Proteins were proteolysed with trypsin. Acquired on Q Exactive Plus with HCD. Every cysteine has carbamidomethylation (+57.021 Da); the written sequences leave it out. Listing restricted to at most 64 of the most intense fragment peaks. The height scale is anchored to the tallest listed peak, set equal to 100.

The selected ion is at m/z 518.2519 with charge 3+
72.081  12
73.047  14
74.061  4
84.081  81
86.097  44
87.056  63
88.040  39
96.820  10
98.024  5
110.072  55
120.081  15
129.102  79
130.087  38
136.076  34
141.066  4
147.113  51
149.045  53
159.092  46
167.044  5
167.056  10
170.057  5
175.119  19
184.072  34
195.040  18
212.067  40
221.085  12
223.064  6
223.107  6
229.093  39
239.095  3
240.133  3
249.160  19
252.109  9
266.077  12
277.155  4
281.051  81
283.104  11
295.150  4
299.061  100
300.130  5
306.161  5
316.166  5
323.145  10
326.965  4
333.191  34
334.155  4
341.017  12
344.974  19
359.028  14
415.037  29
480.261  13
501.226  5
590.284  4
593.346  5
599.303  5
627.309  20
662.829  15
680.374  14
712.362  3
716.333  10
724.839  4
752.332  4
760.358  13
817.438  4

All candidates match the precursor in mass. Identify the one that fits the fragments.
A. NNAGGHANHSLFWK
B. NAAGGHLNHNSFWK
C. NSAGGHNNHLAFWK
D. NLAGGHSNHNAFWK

A; NNAGGHANHSLFWK. Matched b and y ions: 11 for A, 4 for B, 4 for C and 4 for D.

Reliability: 99%
Labelled peaks: 74.061 y1^2+, 84.081 Imm-K-NH3, 86.097 Imm-L/I, 87.056 a1, 110.072 Imm-H, 120.081 Imm-F, 129.102 y1-H2O, 130.087 y1-NH3, 147.113 y1, 159.092 Imm-W, 212.067 b2-NH3, 229.093 b2, 252.109 internal GGH, 283.104 b3-NH3, 300.130 b3, 316.166 y2-NH3, 323.145 internal HAN, 333.191 y2, 480.261 y3, 590.284 y10-NH3^2+, 593.346 y4, 627.309 y11^2+, 662.829 y12^2+, 680.374 y5, 817.438 y6